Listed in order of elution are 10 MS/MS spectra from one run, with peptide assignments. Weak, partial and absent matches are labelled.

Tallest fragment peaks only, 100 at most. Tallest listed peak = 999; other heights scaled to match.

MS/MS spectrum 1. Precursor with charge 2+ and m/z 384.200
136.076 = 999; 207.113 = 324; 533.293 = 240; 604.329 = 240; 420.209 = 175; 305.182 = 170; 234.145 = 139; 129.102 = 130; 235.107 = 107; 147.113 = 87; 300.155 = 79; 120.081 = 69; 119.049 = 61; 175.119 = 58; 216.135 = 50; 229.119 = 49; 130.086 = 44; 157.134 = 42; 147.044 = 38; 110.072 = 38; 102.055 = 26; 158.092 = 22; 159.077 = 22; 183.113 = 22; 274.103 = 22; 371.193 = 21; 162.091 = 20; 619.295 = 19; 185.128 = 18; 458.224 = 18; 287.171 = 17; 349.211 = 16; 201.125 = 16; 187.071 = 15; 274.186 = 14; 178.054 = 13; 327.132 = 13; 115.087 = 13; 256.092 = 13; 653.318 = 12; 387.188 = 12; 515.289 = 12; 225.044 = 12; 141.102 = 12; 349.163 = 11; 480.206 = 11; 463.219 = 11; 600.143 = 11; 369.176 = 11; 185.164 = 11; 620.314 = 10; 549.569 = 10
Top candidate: YAIDASK (99%)
Formula: C34H54N8O12
Bonds covered: 6 of 6
Annotated peaks:
mz,ion
129.102,y1-H2O
130.086,y1-NH3
136.076,immonium Y
147.113,y1
157.134,AI-CO internal
159.077,AS internal
185.128,AI internal
187.071,DA internal
201.125,ID-CO internal
207.113,a2
216.135,y2-H2O
229.119,ID internal
234.145,y2
235.107,b2
256.092,DAS-H2O internal
274.103,DAS internal
287.171,y3-H2O
300.155,AID internal
305.182,y3
371.193,AIDA internal
387.188,IDAS internal
420.209,y4
463.219,b4
533.293,y5
604.329,y6

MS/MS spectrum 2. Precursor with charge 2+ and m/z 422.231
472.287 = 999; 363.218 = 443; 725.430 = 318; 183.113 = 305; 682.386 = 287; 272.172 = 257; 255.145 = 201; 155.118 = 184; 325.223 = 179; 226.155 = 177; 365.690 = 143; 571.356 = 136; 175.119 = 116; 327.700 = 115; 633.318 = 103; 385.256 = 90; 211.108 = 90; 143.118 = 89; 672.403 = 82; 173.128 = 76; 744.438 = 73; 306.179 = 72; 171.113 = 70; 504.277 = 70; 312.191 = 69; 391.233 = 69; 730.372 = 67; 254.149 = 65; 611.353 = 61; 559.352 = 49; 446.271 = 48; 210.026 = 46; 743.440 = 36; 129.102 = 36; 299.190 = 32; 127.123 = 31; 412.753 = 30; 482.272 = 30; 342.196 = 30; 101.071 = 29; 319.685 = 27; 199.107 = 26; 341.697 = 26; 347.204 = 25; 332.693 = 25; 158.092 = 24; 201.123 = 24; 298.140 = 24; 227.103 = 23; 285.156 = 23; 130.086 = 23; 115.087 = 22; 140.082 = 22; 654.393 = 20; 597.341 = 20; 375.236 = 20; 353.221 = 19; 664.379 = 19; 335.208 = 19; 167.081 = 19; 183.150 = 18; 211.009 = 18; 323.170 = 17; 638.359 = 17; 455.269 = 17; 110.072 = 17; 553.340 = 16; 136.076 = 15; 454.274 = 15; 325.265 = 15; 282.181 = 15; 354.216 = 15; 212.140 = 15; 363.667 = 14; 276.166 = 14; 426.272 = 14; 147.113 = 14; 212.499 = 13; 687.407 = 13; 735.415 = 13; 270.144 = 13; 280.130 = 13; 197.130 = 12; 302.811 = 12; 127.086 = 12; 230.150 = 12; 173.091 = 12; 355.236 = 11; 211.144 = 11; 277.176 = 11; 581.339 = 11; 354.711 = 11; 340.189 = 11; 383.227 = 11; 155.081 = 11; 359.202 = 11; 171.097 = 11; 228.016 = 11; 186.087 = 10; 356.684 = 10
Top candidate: LPEEVTR (80%); or LEEPSLR (10%)
Annotated peaks (best match):
mz,ion
158.092,y1-NH3
175.119,y1
183.150,a2
211.144,b2
276.166,y2
312.191,a3
340.189,b3
356.684,y6-H2O++
365.690,y6++
375.236,y3
504.277,y4
633.318,y5
730.372,y6
Apparently also in the isolation window: VGQLVATR [z=2] - b3 285.156, y3 347.204, y4 446.271, y5 559.352, y7 744.438

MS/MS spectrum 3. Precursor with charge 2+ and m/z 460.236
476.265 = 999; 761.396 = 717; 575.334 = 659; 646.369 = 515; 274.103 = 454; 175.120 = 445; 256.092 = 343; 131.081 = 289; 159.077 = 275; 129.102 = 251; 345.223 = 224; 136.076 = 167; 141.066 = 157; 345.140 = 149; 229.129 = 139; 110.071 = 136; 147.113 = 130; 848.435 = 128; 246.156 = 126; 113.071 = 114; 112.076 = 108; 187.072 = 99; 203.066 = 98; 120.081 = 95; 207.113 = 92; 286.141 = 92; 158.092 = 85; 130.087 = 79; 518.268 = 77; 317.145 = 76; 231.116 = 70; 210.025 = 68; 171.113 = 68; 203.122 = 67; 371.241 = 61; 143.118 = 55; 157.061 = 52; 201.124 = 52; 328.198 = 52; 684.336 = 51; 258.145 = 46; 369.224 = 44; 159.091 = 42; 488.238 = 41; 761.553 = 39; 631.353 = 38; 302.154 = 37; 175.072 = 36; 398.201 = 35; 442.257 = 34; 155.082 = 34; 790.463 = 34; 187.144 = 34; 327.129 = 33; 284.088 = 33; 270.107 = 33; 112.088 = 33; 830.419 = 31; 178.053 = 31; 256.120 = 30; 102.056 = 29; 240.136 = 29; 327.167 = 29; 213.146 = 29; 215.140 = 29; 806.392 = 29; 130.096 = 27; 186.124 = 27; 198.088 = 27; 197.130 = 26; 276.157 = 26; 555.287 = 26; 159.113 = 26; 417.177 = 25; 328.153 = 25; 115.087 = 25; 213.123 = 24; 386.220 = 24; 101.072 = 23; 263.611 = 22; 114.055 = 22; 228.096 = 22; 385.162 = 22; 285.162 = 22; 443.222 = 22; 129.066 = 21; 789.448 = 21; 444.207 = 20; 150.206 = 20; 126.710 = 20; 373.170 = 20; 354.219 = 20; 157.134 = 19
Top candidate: ASDAVMVAR (99%)
Formula: C37H66N12O13S
Bonds covered: 8 of 8
Annotated peaks:
mz,ion
112.088,immonium R-NH3
131.081,a2
141.066,b2-H2O
143.118,AV-CO internal
158.092,y1-NH3
159.077,b2
171.113,AV internal
175.072,SD-CO internal
175.120,y1
187.072,DA internal
203.066,SD internal
203.122,VM-CO internal
229.129,y2-NH3
231.116,VM internal
246.156,y2
256.092,b3-H2O
274.103,b3
286.141,DAV internal
302.154,AVM internal
317.145,a4
327.129,b4-H2O
328.198,y3-NH3
345.140,b4
345.223,y3
373.170,SDAV internal
417.177,DAVM internal
444.207,b5
476.265,y4
575.334,y5
646.369,y6
761.396,y7
830.419,y8-H2O
848.435,y8

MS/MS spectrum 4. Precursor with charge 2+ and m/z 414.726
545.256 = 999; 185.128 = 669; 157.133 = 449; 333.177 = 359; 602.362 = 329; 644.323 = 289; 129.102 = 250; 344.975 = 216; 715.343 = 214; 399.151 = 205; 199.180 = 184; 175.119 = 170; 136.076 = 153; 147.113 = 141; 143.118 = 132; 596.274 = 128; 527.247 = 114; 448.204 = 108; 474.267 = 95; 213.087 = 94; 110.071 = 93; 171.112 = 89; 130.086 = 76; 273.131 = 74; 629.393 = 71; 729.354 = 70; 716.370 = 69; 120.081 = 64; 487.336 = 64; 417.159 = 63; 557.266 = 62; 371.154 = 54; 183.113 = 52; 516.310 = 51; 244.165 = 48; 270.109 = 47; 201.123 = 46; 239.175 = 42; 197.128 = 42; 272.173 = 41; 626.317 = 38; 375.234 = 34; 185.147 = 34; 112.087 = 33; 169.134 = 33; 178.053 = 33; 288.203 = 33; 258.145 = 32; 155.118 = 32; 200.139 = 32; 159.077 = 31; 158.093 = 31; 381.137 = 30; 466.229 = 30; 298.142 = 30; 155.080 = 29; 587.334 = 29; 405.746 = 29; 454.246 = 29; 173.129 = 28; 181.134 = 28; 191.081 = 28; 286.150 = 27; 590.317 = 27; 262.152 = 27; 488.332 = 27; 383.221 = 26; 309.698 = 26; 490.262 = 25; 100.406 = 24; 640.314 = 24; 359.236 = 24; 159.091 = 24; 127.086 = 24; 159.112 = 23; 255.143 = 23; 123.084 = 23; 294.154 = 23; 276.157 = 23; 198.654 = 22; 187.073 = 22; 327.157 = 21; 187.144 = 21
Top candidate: IAVPDGEK (99%)
Formula: C36H61N9O13
Bonds covered: 6 of 7
Annotated peaks:
mz,ion
129.102,y1-H2O
130.086,y1-NH3
143.118,AV-CO internal
147.113,y1
157.133,a2
159.077,GE-CO internal
169.134,VP-CO internal
171.112,AV internal
185.128,b2
187.073,GE internal
197.128,VP internal
213.087,PD internal
258.145,y2-H2O
270.109,PDG internal
273.131,y5++
276.157,y2
333.177,y3
399.151,PDGE internal
448.204,y4
527.247,y5-H2O
545.256,y5
626.317,y6-H2O
644.323,y6

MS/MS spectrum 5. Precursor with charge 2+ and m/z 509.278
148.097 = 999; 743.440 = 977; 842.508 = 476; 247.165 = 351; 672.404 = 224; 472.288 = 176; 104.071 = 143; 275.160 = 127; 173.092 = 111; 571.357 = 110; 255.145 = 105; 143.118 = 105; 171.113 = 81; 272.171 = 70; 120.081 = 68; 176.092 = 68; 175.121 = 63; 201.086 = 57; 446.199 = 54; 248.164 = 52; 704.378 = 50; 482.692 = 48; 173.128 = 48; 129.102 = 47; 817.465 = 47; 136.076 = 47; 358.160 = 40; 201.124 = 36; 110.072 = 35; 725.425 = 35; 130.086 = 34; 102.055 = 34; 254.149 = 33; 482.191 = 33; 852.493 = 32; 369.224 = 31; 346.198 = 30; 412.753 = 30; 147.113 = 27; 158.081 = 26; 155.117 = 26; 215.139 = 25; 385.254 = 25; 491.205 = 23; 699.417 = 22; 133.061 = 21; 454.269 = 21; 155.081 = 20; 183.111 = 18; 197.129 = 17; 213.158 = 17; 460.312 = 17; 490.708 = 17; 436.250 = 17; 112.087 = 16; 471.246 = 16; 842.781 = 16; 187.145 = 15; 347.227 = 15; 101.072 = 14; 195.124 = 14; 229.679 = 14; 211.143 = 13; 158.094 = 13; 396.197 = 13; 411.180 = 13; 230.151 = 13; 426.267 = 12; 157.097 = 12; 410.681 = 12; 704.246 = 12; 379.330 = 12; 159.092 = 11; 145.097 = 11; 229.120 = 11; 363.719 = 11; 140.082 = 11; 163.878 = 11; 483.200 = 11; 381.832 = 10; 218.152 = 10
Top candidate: AEIDELVTK (90%)
Formula: C44H76N10O17
Bonds covered: 6 of 8
Annotated peaks:
mz,ion
102.055,immonium E
129.102,y1-H2O
130.086,y1-NH3
147.113,y1
173.092,a2
201.086,b2
230.151,y2-H2O
248.164,y2
347.227,y3
411.180,b4-H2O
460.312,y4
704.378,y6
817.465,y7

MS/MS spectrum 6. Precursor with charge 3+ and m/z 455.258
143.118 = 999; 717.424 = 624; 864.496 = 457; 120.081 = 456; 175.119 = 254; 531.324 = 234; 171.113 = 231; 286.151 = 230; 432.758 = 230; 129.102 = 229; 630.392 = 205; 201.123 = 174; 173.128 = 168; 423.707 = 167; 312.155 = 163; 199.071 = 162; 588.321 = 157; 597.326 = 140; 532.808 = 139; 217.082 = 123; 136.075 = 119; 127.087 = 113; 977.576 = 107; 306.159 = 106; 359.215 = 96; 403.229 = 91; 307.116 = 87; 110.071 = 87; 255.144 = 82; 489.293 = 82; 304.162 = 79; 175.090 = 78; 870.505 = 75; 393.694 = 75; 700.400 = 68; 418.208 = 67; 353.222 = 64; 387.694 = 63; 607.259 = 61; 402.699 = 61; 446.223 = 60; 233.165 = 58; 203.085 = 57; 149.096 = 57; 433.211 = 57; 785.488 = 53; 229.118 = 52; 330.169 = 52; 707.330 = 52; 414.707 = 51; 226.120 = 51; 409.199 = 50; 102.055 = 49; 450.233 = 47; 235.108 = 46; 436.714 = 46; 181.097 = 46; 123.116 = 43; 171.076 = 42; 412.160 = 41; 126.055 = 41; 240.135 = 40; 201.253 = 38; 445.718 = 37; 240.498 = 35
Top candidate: AVESLFSVKVER (99%)
Formula: C61H102N16O19
Bonds covered: 10 of 11
Annotated peaks:
mz,ion
102.055,immonium E
120.081,immonium F
143.118,a2
171.113,b2
173.128,SL-CO internal
175.119,y1
199.071,ES-H2O internal
201.123,SL internal
217.082,ES internal
229.118,VE internal
235.108,FS internal
286.151,y2-H2O
304.162,y2
359.215,y6++
403.229,y3
489.293,y8++
531.324,y4
532.808,y9++
588.321,y10-H2O++
597.326,y10++
630.392,y5
700.400,y6-NH3
717.424,y6
864.496,y7
977.576,y8

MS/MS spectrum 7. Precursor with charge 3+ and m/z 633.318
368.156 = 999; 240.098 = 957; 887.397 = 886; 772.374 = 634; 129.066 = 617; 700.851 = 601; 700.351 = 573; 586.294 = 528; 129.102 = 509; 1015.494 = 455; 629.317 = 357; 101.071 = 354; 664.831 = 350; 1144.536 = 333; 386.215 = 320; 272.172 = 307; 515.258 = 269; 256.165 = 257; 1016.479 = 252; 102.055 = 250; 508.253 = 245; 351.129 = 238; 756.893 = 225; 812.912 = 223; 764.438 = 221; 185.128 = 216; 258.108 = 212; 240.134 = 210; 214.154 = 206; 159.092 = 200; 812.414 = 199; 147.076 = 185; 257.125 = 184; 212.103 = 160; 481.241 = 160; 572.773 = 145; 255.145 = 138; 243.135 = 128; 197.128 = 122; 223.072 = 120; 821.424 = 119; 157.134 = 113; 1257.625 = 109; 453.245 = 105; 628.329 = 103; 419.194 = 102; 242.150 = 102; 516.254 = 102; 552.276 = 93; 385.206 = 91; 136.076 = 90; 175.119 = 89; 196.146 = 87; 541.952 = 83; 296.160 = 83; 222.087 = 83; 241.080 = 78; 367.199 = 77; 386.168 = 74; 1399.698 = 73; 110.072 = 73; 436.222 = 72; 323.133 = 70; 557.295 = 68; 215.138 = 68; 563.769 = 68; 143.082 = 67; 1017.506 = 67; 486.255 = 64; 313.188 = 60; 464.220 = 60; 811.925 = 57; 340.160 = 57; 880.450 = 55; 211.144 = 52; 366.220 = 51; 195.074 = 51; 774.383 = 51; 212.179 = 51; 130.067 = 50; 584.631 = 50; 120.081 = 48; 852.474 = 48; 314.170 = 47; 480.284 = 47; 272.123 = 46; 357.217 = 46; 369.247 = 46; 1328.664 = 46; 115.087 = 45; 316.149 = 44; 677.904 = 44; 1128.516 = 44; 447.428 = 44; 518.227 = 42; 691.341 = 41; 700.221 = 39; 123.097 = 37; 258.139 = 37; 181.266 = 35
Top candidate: EQQIAALEKDWAENPR (99%)
Formula: C82H128N24O28
Bonds covered: 14 of 15
Annotated peaks:
mz,ion
101.071,immonium Q
102.055,a1
115.087,AA-CO internal
143.082,AA internal
157.134,IA-CO internal
159.092,immonium W
175.119,y1
185.128,IA internal
212.103,NP internal
214.154,QI-CO internal
215.138,LE-CO internal
240.098,b2-H2O
241.080,b2-NH3
242.150,QI internal
243.135,LE internal
255.145,y2-NH3
256.165,IAA internal
257.125,QQ internal
258.108,b2
272.172,y2
296.160,ALE-H2O internal
313.188,QIA internal
314.170,ALE internal
368.156,b3-H2O
369.247,IAAL internal
385.206,AALE internal
386.168,b3
386.215,y3
481.241,b4-H2O
486.255,LEKD internal
508.253,y8++
515.258,y4
552.276,b5-H2O
563.769,y9-H2O++
572.773,y9++
586.294,y5
629.317,y10++
664.831,y11++
691.341,y12-H2O++
700.351,y12++
700.851,y12++ isotope
756.893,y13++
772.374,y6
811.925,y14-H2O++
812.414,y14-NH3++
812.912,y14-NH3++ isotope
887.397,y7
1015.494,y8
1144.536,y9
1257.625,y10
1328.664,y11
1399.698,y12

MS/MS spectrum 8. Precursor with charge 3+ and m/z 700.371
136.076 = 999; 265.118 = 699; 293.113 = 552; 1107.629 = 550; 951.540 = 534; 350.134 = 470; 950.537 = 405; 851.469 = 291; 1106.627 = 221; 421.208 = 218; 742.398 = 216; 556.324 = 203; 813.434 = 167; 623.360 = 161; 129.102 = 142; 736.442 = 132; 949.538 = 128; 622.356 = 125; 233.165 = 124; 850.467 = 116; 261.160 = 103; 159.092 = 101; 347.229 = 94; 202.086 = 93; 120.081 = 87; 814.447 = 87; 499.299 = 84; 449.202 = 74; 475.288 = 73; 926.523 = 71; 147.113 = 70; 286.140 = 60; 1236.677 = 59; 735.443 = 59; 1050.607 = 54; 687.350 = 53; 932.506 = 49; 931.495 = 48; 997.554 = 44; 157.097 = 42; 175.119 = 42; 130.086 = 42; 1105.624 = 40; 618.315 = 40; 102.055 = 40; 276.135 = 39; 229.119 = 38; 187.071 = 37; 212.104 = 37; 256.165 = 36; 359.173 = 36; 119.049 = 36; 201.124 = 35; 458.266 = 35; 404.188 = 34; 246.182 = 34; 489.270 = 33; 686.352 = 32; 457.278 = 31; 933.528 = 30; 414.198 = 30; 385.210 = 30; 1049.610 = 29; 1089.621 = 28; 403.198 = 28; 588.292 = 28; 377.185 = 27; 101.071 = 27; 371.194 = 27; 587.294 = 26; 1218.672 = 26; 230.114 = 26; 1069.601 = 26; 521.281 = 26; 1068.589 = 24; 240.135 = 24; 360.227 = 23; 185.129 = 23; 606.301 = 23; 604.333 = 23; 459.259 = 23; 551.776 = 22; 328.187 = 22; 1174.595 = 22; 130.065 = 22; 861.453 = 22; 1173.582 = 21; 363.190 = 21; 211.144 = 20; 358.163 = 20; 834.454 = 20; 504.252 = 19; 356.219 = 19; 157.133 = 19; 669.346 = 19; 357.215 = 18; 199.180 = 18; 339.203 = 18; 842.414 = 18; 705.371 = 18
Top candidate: FIVEEPSTQAAIAWGPINR (90%)
Formula: C96H147N25O28
Bonds covered: 12 of 18
Annotated peaks:
mz,ion
101.071,immonium Q
102.055,immonium E
120.081,immonium F
159.092,immonium W
175.119,y1
233.165,a2
261.160,b2
360.227,b3
363.190,y6-NH3++
489.270,b4
499.299,y4
556.324,y5
618.315,b5
742.398,y6
813.434,y7
926.523,y8
997.554,y9
1068.589,y10
1069.601,y10 isotope
1173.582,b11
1174.595,b11 isotope
Apparently also in the isolation window: YEGVVDIFQTVK [z=2] - y1 147.113, y2 246.182, b2 293.113, y3 347.229, b3 350.134, b4 449.202, y4 475.288, y5 622.356, y6 735.443, y7 850.467, y8 949.538, y10 1105.624

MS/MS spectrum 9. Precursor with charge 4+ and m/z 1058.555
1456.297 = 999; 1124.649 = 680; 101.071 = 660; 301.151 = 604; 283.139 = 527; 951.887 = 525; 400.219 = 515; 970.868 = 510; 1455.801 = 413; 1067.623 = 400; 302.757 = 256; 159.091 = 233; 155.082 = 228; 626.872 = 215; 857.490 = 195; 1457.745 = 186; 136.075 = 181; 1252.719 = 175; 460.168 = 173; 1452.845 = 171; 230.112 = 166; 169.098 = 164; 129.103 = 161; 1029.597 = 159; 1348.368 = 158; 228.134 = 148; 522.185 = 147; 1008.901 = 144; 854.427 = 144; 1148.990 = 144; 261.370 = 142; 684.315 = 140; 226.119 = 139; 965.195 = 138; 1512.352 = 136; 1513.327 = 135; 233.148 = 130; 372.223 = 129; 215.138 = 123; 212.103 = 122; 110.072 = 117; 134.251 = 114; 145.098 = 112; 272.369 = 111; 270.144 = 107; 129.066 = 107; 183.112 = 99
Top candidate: ATQVYDQDTWLPQETLDAVKDYVVSIKGPLTTPVGGGIR (60%)
Annotated peaks:
mz,ion
101.071,immonium Q
136.075,immonium Y
145.098,a2
155.082,b2-H2O
159.091,immonium W
212.103,TQ-H2O internal
215.138,TL internal
226.119,PQ internal
228.134,QV internal
230.112,TQ internal
283.139,b3-H2O
301.151,b3
372.223,a4
400.219,b4
460.168,DQDT internal
522.185,YDQD internal
626.872,y13++
684.315,PQETLD internal
857.490,y9
970.868,y28+++
1067.623,y11
1124.649,y12
1452.845,y15
1455.801,y28++
1456.297,y28++ isotope
1512.352,y29++

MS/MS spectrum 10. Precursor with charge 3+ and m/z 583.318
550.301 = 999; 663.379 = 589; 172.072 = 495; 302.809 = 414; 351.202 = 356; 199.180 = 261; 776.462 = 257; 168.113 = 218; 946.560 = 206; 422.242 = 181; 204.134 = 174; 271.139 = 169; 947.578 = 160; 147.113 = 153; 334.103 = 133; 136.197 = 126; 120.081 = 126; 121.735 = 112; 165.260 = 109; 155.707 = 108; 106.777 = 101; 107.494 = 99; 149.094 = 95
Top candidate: GNVVDM(ox)AVGIIIGAAFGK (99%)
Formula: C78H130N20O23S
Bonds covered: 10 of 17
Annotated peaks:
mz,ion
120.081,immonium F
147.113,y1
172.072,b2
204.134,y2
271.139,b3
334.103,DM(ox)A internal
351.202,y3
422.242,y4
550.301,y6
663.379,y7
776.462,y8
946.560,y10

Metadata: enzyme=trypsin.